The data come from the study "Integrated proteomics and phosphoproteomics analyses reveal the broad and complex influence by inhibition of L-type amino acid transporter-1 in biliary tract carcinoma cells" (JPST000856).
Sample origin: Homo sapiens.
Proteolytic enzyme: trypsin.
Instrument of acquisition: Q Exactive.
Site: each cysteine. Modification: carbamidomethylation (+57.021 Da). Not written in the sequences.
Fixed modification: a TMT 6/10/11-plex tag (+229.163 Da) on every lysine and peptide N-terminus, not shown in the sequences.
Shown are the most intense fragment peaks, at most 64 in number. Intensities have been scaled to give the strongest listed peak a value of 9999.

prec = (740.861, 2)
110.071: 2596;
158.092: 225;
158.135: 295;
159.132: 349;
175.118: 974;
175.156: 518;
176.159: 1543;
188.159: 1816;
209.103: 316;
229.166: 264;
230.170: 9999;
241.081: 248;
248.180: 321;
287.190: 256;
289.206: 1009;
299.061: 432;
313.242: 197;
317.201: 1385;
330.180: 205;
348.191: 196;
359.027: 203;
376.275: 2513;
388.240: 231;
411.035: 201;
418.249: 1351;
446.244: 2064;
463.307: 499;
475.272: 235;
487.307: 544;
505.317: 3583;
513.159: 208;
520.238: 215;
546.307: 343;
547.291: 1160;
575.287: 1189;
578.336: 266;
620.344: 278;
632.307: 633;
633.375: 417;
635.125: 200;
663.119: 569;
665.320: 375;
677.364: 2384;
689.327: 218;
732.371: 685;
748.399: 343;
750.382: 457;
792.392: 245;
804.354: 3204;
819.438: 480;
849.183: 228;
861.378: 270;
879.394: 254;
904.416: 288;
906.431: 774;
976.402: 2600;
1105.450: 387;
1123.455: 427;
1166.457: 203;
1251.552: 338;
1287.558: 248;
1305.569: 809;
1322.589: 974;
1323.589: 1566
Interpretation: SEEGGDGDEK (high)
Modifications: only the fixed ones | Chemical formula: C54[13C]8H99N13[15N]2O26 | Theoretical neutral mass: 1479.7095 Da | Share of listed intensity explained: 62% | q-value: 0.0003 | Source protein: Plasma membrane calcium-transporting ATPase 1 (ATP2B1, P20020) | Protein's organism: Homo sapiens | Precursor neutral mass: 1479.707 Da
Fragment ions:
- whole tag, 230.17
- a1, 289.21
- b1, 317.20
- y1, 376.28
- a2, 418.25
- b2, 446.24
- y2-H2O, 487.31
- y2, 505.32
- a3, 547.29
- b3, 575.29
- y3, 620.34
- b4, 632.31
- y4, 677.36
- b5, 689.33
- y5, 792.39
- b6, 804.35
- b7, 861.38
- y7, 906.43
- b8, 976.40
- b9, 1105.45